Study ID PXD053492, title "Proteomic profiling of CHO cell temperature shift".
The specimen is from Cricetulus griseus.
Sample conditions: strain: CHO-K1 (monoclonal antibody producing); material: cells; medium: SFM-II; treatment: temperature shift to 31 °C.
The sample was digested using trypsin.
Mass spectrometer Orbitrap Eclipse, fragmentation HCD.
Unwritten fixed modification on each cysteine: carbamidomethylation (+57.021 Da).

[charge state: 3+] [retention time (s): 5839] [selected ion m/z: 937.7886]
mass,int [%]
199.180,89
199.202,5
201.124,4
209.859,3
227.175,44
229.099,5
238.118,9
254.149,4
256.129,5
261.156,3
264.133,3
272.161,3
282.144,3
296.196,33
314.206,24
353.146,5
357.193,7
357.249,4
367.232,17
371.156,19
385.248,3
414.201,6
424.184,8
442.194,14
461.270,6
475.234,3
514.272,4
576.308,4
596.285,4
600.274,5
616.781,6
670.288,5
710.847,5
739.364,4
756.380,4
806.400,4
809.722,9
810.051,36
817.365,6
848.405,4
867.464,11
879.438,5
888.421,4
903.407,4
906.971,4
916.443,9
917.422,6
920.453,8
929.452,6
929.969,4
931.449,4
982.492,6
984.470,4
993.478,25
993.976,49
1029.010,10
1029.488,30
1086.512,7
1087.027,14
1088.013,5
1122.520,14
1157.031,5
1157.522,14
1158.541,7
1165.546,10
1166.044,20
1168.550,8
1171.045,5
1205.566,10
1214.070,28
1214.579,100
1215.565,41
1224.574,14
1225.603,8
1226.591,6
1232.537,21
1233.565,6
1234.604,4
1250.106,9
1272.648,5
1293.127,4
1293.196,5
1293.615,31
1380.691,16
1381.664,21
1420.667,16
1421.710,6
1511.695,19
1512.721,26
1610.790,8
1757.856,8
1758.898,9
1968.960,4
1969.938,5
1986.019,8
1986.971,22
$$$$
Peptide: IISAPSADAPMFVMGVNQDKYDNSLK
Est. probability: 99%
Modified residues: none; Calculated mass: 2810.3619 Da; Share of listed intensity explained: 46%; Cleavages seen: 17 of 25; Termini: one end was not made by the enzyme; Residues the ladder does not order: S6-A7, P10-M11, G15-V16, N17-Q18, N23-K26
Ions assigned: 199.180: a2, 993.976: y17^2+i, 227.175: b2, 296.196: b3-H2O, 1214.070: y22^2, 993.478: y17^2, 314.206: b3, 1166.044: y21^2+i, 1511.695: y13, 371.156: int. PSAD, 367.232: b4-H2O, 1380.691: y12, 1224.574: y10, 442.194: int. PSADA, 867.464: y7, 1165.546: y21^2, 1029.010: y18^2, 1205.566: y22-NH3^2, 238.118: int. SAP-H2O, 1610.790: y14, 1757.856: y15, 1086.512: y19^2, 461.270: y4, 982.492: y8, 256.129: int. SAP, 879.438: y15^2, 1157.031: y21-NH3^2, 739.364: y6, 1293.127: y24^2, 254.149: int. ISA-H2O, 984.470: y17-H2O^2, 357.249: a4, 576.308: y5, 272.161: int. ISA, 385.248: b4